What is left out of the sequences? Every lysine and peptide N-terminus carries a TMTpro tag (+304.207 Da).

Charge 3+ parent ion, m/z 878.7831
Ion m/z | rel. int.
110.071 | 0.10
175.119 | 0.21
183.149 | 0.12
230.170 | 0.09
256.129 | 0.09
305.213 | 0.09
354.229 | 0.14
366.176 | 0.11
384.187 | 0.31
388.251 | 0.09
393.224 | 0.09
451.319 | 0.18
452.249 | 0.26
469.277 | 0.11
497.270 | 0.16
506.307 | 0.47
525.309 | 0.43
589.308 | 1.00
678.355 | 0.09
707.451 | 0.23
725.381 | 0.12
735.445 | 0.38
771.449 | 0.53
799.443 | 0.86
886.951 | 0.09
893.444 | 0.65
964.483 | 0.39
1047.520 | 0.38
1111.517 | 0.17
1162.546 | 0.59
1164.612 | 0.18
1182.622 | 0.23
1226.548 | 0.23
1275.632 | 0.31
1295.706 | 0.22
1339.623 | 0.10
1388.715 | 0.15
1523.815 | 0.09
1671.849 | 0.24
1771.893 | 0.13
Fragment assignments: {"y1 +R": 175.119, "y3 +AF": 393.224, "y4 +I": 506.307, "y6 +GD": 678.355, "y9 +GGT": 893.444, "y10 +A": 964.483, "y11 +M(ox)": 1111.517, "y12 +D": 1226.548, "y13 +L": 1339.623, "b1 +M(ox)": 452.249, "b2 +H": 589.308, "b4 +PL": 799.443, "b8": 1182.622, "b9 +L": 1295.706, "b11 +LD": 1523.815, "y11-CH4SO": 1047.520, "y12-CH4SO": 1162.546, "y13-CH4SO": 1275.632, "y14-CH4SO": 1388.715, "y18-CH4SO": 1771.893, "b2-CH4SO": 525.309, "b4-CH4SO": 735.445, "b8-H2O": 1164.612, "a4": 771.449, "int PGT": 256.129, "int PGTQ": 384.187, "int PGTQL": 497.270, "immonium H": 110.071, "intact tag": 305.213}
Candidate: M(ox)HPLPGTQLLDM(ox)AGGTGDIAFR (firm)
Molecular formula: C108[13C]7H185N29[15N]2O35S2
Matched intensity: 85%
Backbone bonds with an ion: 13 of 21
From protein: 2-methoxy-6-polyprenyl-1,4-benzoquinol methylase, mitochondrial (Coq5, Q9CXI0)
Position in protein: 102-123
Protein's organism: Mus musculus
Order not shown by the fragments: P3-L4, P5-Q8, G14-T16, G17-D18, A20-F21

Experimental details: This sample is of Mus musculus origin. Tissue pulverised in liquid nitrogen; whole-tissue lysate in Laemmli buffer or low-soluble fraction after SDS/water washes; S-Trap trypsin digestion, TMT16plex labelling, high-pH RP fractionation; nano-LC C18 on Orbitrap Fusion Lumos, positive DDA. Sample conditions: strain: C57BL/6J; genotype: wild type; mixed in run: ages 6, 15, 24 and 30 months. Enzyme: trypsin. These spectra were measured on Orbitrap Fusion Lumos.